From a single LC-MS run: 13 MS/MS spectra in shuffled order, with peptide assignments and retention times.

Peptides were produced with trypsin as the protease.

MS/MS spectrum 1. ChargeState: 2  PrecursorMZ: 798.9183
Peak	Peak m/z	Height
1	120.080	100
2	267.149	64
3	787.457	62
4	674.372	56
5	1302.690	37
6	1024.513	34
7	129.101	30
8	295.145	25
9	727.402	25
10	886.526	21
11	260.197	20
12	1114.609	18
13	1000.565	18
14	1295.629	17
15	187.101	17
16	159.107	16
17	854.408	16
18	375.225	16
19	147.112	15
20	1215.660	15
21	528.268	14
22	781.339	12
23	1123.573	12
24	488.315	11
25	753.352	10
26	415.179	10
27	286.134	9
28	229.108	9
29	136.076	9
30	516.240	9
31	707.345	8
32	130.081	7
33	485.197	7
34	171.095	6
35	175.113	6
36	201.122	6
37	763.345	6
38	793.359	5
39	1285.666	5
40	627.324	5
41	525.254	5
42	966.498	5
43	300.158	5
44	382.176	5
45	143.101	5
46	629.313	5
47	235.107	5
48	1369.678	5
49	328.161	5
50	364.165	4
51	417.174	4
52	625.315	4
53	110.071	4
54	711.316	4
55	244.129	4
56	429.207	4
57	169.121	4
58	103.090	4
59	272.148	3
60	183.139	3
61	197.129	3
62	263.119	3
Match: FFSTNNVIGEIDIK
Conf.: firm
Annotation: 120.080 -> imm. F, 147.112 -> y1, 235.107 -> internal FS, 260.197 -> y2, 267.149 -> a2, 295.145 -> b2, 300.158 -> internal IGE, 328.161 -> internal NNV, 364.165 -> b3-H2O, 375.225 -> y3, 382.176 -> b3, 415.179 -> internal GEID, 417.174 -> internal STNN, 429.207 -> internal TNNV, 674.372 -> y6, 711.316 -> b6, 787.457 -> y7, 793.359 -> b7-NH3, 886.526 -> y8, 1000.565 -> y9, 1114.609 -> y10, 1215.660 -> y11, 1285.666 -> y12-NH3, 1302.690 -> y12
Recorded at 59.4 min

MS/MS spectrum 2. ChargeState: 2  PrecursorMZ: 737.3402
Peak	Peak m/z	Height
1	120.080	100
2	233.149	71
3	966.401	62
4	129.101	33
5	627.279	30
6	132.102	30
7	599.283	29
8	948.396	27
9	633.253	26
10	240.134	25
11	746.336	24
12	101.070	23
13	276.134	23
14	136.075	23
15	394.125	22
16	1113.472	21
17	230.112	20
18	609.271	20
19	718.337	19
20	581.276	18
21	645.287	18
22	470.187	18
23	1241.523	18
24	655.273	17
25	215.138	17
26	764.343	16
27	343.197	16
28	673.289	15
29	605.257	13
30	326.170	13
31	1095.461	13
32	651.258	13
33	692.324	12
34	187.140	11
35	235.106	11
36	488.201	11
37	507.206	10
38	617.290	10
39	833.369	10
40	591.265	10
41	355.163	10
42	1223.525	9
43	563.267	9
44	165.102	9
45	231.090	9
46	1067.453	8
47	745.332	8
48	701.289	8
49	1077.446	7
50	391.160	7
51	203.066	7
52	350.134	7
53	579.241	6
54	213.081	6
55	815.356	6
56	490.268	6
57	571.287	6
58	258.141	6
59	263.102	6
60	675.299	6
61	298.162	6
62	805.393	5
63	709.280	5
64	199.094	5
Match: EKDDYLSDFQTL
Conf.: firm
Annotation: 101.070 -> imm. Q, 120.080 -> imm. F, 132.102 -> y1, 136.075 -> imm. Y, 203.066 -> internal SD, 215.138 -> y2-H2O, 230.112 -> internal QT, 233.149 -> y2, 235.106 -> internal DF-CO, 240.134 -> b2-H2O, 258.141 -> b2, 263.102 -> internal DF, 276.134 -> internal FQ, 343.197 -> y3-H2O, 350.134 -> internal SDF, 355.163 -> b3-H2O, 391.160 -> internal DFQ, 394.125 -> internal DDY, 470.187 -> b4-H2O, 488.201 -> b4, 490.268 -> y4-H2O, 507.206 -> internal DDYL, 633.253 -> b5-H2O, 651.258 -> b5, 692.324 -> y6-H2O, 746.336 -> b6-H2O, 764.343 -> b6, 833.369 -> b7-H2O, 948.396 -> b8-H2O, 966.401 -> b8, 1095.461 -> b9-H2O, 1113.472 -> b9, 1223.525 -> b10-H2O, 1241.523 -> b10
Recorded at 50.8 min

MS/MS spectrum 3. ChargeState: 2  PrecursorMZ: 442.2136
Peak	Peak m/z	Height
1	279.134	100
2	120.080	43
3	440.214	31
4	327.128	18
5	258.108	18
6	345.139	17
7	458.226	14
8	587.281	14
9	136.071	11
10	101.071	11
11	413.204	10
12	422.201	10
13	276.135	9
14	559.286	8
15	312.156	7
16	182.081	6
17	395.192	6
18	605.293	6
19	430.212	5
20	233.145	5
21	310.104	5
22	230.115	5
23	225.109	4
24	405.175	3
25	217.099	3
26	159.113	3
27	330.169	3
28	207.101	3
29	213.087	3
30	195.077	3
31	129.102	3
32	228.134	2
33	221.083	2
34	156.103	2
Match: QESLFPY
Conf.: good
Annotation: 101.071 -> a1, 120.080 -> imm. F, 182.081 -> y1, 230.115 -> a2, 258.108 -> b2, 279.134 -> y2, 312.156 -> internal ESL-H2O, 327.128 -> b3-H2O, 330.169 -> internal ESL, 345.139 -> b3, 440.214 -> b4-H2O, 458.226 -> b4, 587.281 -> b5-H2O, 605.293 -> b5
Recorded at 51.9 min

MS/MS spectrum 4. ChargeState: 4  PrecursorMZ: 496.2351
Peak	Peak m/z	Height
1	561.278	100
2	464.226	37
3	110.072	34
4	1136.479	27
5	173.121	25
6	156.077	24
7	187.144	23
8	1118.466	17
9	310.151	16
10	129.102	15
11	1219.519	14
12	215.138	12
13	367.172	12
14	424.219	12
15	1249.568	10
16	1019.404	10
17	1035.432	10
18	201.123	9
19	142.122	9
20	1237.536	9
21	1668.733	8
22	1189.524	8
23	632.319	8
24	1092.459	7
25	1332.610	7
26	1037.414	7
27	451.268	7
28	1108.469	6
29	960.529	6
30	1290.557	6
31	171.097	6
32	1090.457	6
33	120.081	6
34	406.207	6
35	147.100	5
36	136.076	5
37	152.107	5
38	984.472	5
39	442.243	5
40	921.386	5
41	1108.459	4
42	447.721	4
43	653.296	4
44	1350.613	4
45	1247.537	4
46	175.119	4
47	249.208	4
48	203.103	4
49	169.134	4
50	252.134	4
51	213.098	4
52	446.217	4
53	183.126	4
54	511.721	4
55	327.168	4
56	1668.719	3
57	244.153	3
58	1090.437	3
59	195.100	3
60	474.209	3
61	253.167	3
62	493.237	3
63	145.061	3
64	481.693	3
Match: LTVASHEEMHNTAPPGPGH
Conf.: firm
Annotation: 110.072 -> imm. H, 156.077 -> y1, 187.144 -> a2, 201.123 -> internal TV, 213.098 -> y2, 215.138 -> b2, 252.134 -> internal PPG, 310.151 -> y3, 367.172 -> y4, 406.207 -> internal PPGPG, 464.226 -> y5, 561.278 -> y6, 632.319 -> y7, 984.472 -> y10, 1249.568 -> b11, 1332.610 -> b12-H2O, 1350.613 -> b12, 1668.719 -> y16
Recorded at 6.6 min

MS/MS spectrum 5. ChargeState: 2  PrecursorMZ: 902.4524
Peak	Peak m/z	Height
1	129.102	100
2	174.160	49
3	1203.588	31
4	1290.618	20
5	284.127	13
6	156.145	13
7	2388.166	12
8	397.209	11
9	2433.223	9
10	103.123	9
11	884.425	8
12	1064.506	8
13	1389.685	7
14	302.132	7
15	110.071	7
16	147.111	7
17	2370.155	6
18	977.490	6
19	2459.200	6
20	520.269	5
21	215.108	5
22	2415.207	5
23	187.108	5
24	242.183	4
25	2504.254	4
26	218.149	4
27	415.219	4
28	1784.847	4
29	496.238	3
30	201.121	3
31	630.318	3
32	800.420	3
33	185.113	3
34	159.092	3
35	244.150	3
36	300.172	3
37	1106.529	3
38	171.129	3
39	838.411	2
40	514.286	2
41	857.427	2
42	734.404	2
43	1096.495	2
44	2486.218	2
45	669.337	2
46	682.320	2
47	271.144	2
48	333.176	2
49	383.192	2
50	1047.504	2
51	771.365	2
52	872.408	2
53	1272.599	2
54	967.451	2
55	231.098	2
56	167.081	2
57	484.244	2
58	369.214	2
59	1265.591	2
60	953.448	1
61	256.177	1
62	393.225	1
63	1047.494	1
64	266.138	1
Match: DVSIVSPEGGETITASGGK
Conf.: firm
Annotation: 129.102 -> y1-H2O, 147.111 -> y1, 187.108 -> a2, 284.127 -> b3-H2O, 302.132 -> b3, 397.209 -> b4-H2O, 415.219 -> b4, 514.286 -> b5, 520.269 -> y6, 734.404 -> y8, 977.490 -> y11, 1106.529 -> y12, 1203.588 -> y13, 1272.599 -> y14-H2O, 1290.618 -> y14, 1389.685 -> y15
Recorded at 30.1 min

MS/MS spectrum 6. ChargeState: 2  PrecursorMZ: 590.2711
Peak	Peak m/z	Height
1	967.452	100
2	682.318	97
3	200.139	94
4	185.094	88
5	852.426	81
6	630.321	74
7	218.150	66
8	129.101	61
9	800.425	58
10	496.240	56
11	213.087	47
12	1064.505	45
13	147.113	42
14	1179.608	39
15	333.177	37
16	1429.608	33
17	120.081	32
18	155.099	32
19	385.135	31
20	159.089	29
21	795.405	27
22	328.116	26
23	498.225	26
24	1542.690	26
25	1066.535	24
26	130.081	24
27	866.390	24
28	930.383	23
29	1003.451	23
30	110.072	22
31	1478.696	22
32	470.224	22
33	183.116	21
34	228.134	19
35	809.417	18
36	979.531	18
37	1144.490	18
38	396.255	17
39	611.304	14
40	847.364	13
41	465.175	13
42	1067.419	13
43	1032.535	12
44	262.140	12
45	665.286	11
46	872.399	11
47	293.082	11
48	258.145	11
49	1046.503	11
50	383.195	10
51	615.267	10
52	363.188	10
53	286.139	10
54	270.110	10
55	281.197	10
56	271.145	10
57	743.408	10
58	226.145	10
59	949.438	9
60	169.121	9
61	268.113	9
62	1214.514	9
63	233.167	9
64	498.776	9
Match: N[Deamidated]PDGMKM[Oxidation]LEK
Conf.: good
Other possibilities: N[Deamidated]PDGM[Oxidation]KMLEK, speculative
Annotation for the first candidate: 129.101 -> y1-H2O, 147.113 -> y1, 185.094 -> a2, 213.087 -> b2, 258.145 -> y2-H2O, 328.116 -> b3, 385.135 -> b4, 795.405 -> y6, 852.426 -> y7, 949.438 -> y8-H2O, 967.452 -> y8, 1046.503 -> y9-H2O, 1064.505 -> y9
Recorded at 34.8 min

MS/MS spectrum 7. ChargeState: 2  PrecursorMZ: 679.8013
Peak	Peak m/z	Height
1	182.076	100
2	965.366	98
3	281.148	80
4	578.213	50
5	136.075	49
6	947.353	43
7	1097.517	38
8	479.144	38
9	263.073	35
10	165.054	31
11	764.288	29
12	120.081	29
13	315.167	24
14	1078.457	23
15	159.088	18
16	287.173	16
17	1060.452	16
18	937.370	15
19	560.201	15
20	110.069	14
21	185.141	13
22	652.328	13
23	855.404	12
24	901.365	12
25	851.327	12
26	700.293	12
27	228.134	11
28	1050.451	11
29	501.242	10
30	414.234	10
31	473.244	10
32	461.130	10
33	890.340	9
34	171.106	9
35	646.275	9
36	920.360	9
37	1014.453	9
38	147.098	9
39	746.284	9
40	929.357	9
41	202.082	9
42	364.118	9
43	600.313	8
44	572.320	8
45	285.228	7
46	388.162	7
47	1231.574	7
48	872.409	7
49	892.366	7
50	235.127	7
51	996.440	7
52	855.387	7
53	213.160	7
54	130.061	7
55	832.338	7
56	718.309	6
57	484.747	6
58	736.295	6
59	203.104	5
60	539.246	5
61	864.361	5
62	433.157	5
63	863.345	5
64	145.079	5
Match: DM[Oxidation]TDVWSGGIVY
Conf.: firm
Annotation: 136.075 -> imm. Y, 202.082 -> internal SGG, 213.160 -> internal IV, 228.134 -> internal GGI, 263.073 -> b2, 281.148 -> y2, 315.167 -> internal SGGI, 364.118 -> b3, 388.162 -> internal WSGG, 461.130 -> b4-H2O, 479.144 -> b4, 560.201 -> b5-H2O, 578.213 -> b5, 700.293 -> b6-CH4SO, 736.295 -> a6, 746.284 -> b6-H2O, 764.288 -> b6, 851.327 -> b7, 890.340 -> b8-H2O, 901.365 -> b9-CH4SO, 937.370 -> a9, 947.353 -> b9-H2O, 965.366 -> b9, 1014.453 -> b10-CH4SO, 1050.451 -> a10, 1060.452 -> b10-H2O, 1078.457 -> b10
Recorded at 61.1 min

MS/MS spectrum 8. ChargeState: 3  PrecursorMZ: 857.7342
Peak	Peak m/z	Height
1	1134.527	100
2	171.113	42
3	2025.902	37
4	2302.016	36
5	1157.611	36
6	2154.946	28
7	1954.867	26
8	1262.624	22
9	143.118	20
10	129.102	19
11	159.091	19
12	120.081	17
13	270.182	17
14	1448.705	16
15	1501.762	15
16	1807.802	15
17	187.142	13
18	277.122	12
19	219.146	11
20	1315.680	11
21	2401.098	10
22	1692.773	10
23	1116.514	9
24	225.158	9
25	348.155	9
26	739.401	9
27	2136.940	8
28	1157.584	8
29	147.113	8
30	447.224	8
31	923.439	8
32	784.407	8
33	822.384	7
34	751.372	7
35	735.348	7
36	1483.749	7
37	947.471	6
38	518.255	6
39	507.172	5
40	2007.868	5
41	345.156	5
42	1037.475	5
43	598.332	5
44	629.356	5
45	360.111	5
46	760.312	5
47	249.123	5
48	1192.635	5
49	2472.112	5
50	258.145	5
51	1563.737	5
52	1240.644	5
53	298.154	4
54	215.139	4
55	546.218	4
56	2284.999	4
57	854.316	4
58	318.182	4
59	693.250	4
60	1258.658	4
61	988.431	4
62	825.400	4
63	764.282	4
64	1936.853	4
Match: VAVFEAFDEDWKPNTSGTSDVEK
Conf.: firm
Annotation: 120.081 -> imm. F, 129.102 -> y1-H2O, 143.118 -> a2, 147.113 -> y1, 159.091 -> imm. W, 171.113 -> b2, 258.145 -> y2-H2O, 270.182 -> b3, 318.182 -> internal AVF, 348.155 -> internal FEA, 447.224 -> internal AVFE, 507.172 -> internal FDED, 735.348 -> y7, 822.384 -> y8, 923.439 -> y9, 1037.475 -> y10, 1116.514 -> y11-H2O, 1134.527 -> y11, 1262.624 -> y12, 1448.705 -> y13, 1563.737 -> y14, 1692.773 -> y15, 1807.802 -> y16, 1936.853 -> y17-H2O, 1954.867 -> y17, 2025.902 -> y18, 2136.940 -> y19-H2O, 2154.946 -> y19, 2284.999 -> y20-NH3, 2302.016 -> y20, 2401.098 -> y21, 2472.112 -> y22
Recorded at 48.0 min

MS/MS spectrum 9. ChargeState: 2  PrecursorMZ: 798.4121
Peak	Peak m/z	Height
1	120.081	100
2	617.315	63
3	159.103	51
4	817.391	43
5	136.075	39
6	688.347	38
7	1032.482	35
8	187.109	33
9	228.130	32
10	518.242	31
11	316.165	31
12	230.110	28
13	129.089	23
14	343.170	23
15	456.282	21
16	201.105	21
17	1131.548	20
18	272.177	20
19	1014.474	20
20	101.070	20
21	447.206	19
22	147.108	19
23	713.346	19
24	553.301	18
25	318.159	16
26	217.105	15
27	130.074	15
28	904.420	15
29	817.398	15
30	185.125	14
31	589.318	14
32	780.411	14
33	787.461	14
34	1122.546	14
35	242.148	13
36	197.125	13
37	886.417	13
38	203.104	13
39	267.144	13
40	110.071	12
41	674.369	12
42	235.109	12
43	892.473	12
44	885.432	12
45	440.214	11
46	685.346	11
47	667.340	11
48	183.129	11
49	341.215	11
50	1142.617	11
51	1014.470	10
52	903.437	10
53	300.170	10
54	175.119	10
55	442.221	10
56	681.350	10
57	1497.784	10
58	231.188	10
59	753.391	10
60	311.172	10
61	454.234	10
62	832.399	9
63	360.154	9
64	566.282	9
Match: WIM[Oxidation]AVAESQVFSVL
Conf.: good
Other possibilities: W[Oxidation]IMAVAESQVFSVL, speculative
Annotation for the first candidate: 101.070 -> imm. Q, 120.081 -> imm. F, 242.148 -> internal AVA, 272.177 -> a2, 300.170 -> b2, 447.206 -> b3, 518.242 -> b4, 589.318 -> a5, 617.315 -> b5, 688.347 -> b6, 753.391 -> b7-CH4SO, 817.391 -> b7, 886.417 -> b8-H2O, 904.420 -> b8, 1014.470 -> b9-H2O, 1032.482 -> b9, 1131.548 -> b10
Recorded at 85.2 min

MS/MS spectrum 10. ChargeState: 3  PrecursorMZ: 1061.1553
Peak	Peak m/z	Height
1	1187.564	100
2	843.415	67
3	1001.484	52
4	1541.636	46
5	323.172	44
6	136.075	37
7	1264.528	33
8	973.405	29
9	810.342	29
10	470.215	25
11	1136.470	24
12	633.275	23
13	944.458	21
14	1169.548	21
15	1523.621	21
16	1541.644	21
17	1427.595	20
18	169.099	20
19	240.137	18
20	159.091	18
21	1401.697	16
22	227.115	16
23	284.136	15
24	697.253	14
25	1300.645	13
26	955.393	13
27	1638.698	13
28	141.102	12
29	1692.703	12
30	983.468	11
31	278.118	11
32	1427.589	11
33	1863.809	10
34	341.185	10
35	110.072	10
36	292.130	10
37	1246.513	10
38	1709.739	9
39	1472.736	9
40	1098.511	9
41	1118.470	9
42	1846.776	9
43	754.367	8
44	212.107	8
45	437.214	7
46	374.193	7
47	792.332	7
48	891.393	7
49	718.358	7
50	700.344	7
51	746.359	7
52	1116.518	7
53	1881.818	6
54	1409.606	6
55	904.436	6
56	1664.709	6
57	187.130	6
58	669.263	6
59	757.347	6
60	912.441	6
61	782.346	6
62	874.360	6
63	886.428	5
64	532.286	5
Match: EEDWHLYYQYNPAATIWGTPLYWGHA
Conf.: firm
Annotation: 110.072 -> imm. H, 136.075 -> imm. Y, 141.102 -> internal PA-CO, 159.091 -> imm. W, 169.099 -> internal PA, 227.115 -> y2, 284.136 -> y3, 292.130 -> internal YQ, 341.185 -> internal PAAT, 470.215 -> y4, 633.275 -> y5, 669.263 -> a5, 697.253 -> b5, 746.359 -> y6, 754.367 -> internal PLYWGH, 782.346 -> a6, 792.332 -> b6-H2O, 810.342 -> b6, 843.415 -> y7, 944.458 -> y8, 955.393 -> b7-H2O, 973.405 -> b7, 983.468 -> y9-H2O, 1001.484 -> y9, 1118.470 -> b8-H2O, 1136.470 -> b8, 1169.548 -> y10-H2O, 1187.564 -> y10, 1246.513 -> b9-H2O, 1264.528 -> b9, 1300.645 -> y11, 1401.697 -> y12, 1427.589 -> b10, 1472.736 -> y13, 1523.621 -> b11-H2O, 1541.636 -> b11, 1638.698 -> b12, 1692.703 -> b13-NH3, 1709.739 -> b13, 1863.809 -> b15-H2O, 1881.818 -> b15
Recorded at 79.8 min

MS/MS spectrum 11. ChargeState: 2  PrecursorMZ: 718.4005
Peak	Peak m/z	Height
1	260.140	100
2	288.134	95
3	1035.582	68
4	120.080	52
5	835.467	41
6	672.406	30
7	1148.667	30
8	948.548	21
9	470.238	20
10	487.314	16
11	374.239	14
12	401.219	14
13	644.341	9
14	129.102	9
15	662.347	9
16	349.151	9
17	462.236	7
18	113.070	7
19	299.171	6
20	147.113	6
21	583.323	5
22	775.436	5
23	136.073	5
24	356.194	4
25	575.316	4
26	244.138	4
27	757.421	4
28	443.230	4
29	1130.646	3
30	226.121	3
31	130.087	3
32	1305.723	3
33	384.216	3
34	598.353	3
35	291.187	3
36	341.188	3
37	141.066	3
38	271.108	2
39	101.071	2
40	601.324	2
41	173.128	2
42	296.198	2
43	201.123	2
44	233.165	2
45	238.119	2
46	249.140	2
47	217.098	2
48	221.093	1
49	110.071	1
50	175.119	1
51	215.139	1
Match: [Delta:H(2)C(2)]-NFLSLYGQLLNK
Conf.: good
Annotation: 101.071 -> imm. Q, 113.070 -> a1, 120.080 -> imm. F, 129.102 -> y1-H2O, 130.087 -> y1-NH3, 136.073 -> imm. Y, 141.066 -> b1, 147.113 -> y1, 173.128 -> internal LS-CO, 201.123 -> internal LS, 221.093 -> internal YG, 260.140 -> a2, 271.108 -> b2-NH3, 288.134 -> b2, 299.171 -> internal GQL, 349.151 -> internal YGQ, 374.239 -> y3, 401.219 -> b3, 462.236 -> internal LYGQ, 470.238 -> b4-H2O, 583.323 -> b5-H2O, 598.353 -> y5-NH3, 672.406 -> y6, 835.467 -> y7, 948.548 -> y8, 1035.582 -> y9, 1130.646 -> y10-H2O, 1148.667 -> y10
Recorded at 84.2 min

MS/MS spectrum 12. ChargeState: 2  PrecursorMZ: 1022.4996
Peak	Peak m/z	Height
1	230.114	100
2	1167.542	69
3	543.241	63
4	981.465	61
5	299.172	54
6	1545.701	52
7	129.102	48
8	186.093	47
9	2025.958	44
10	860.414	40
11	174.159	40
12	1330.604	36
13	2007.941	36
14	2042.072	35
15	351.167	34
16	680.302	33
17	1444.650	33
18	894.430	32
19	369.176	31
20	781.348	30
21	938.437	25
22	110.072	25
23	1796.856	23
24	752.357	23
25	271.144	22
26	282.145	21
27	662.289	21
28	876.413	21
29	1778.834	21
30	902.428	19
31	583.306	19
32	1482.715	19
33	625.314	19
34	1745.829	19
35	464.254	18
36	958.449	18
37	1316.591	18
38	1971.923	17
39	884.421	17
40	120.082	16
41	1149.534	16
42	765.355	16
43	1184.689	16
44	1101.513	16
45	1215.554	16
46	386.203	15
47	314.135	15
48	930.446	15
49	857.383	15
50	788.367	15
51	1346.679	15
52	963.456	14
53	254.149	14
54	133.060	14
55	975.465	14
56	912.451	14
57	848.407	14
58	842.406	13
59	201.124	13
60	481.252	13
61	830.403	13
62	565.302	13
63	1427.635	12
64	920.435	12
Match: QGISLTNYWSLTHPSEPN
Conf.: good
Annotation: 110.072 -> imm. H, 133.060 -> y1, 201.124 -> internal IS, 230.114 -> y2, 282.145 -> b3-NH3, 299.172 -> b3, 314.135 -> internal PSE, 369.176 -> b4-NH3, 386.203 -> b4, 543.241 -> y5, 583.306 -> b6-NH3, 662.289 -> y6-H2O, 680.302 -> y6, 781.348 -> y7, 860.414 -> b8-NH3, 876.413 -> y8-H2O, 894.430 -> y8, 963.456 -> y9-H2O, 981.465 -> y9, 1149.534 -> y10-H2O, 1167.542 -> y10, 1330.604 -> y11, 1346.679 -> b12-H2O, 1427.635 -> y12-NH3, 1444.650 -> y12, 1545.701 -> y13, 1796.856 -> b16-H2O
Recorded at 53.4 min

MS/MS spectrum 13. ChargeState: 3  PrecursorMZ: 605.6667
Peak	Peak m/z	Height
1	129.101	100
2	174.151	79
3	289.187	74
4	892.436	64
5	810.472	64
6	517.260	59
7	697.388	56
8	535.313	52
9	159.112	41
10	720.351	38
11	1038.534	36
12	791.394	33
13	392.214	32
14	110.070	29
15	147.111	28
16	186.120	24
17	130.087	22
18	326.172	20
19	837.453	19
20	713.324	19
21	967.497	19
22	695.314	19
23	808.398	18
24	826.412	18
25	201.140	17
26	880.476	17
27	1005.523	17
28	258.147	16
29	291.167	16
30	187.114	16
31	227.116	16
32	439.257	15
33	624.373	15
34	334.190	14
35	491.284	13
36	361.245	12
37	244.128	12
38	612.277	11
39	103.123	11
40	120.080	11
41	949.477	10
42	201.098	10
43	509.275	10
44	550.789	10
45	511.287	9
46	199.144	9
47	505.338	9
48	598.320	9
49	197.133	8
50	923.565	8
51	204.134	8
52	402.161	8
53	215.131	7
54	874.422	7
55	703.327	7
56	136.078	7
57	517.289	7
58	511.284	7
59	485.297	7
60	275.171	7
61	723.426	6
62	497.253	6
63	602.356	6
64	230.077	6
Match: SVGKPEVLITANDVTSGK
Conf.: firm
Annotation: 129.101 -> y1-H2O, 130.087 -> y1-NH3, 147.111 -> y1, 159.112 -> a2, 204.134 -> y2, 244.128 -> b3, 291.167 -> y3, 326.172 -> internal PEV, 392.214 -> y4, 402.161 -> internal TAND, 439.257 -> internal PEVL, 491.284 -> y5, 598.320 -> b6, 697.388 -> b7, 703.327 -> y7-NH3, 720.351 -> y7, 791.394 -> y8, 810.472 -> b8, 874.422 -> y9-H2O, 892.436 -> y9, 1005.523 -> y10
Recorded at 23.5 min